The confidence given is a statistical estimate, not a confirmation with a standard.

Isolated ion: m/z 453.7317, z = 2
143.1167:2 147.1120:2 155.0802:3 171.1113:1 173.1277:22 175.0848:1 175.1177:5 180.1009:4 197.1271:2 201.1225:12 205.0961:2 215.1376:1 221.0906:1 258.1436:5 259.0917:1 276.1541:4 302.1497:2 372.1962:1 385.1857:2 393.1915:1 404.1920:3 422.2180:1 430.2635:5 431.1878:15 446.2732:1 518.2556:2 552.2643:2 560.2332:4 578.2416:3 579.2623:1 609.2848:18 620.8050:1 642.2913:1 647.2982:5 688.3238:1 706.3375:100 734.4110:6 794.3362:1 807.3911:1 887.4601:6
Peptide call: VTPGFEEK (99%)
Elemental formula: C41H63N9O14
Theoretical neutral mass: 905.4494 Da
Error: -0.7 ppm
Matched intensity: 78%
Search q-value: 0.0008
From protein: Malonate--CoA ligase ACSF3, mitochondrial (ACSF3, Q4G176)
Position in protein: 414-421
Measured neutral mass: 905.449 Da
What each peak is:
143.1167 2 ?
147.1120 2 y1
155.0802 3 internal-PG
171.1113 1 ?
173.1277 22 a2
175.0848 1 ?
175.1177 5 ?
180.1009 4 ?
197.1271 2 ?
201.1225 12 b2
205.0961 2 internal-GF
215.1376 1 ?
221.0906 1 ?
258.1436 5 y2-H2O
259.0917 1 internal-EE
276.1541 4 y2
302.1497 2 internal-PGF
372.1962 1 ?
385.1857 2 ?
393.1915 1 ?
404.1920 3 y7++
422.2180 1 ?
430.2635 5 ?
431.1878 15 internal-PGFE
446.2732 1 ?
518.2556 2 ?
552.2643 2 y4
560.2332 4 internal-PGFEE
578.2416 3 ?
579.2623 1 ?
609.2848 18 y5
620.8050 1 ?
642.2913 1 ?
647.2982 5 ?
688.3238 1 y6-H2O
706.3375 100 y6
734.4110 6 ?
794.3362 1 ?
807.3911 1 y7
887.4601 6 ?

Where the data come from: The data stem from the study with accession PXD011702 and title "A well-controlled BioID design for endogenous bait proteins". Sample source (organism): Homo sapiens. Recorded for this sample: strain: HCT116; material: cells; treatment: doxorubicin and biotin; dose: doxorubicin 1 µM; biotin 50 µM; time: 24 h; medium: McCoy's 5A with dialyzed FBS; extract: streptavidin enrichment of biotinylated proteins. Cleaved with trypsin. Data were collected on Q Exactive. Fragment m/z values are singly charged equivalents where a charge could be assigned, and as recorded otherwise.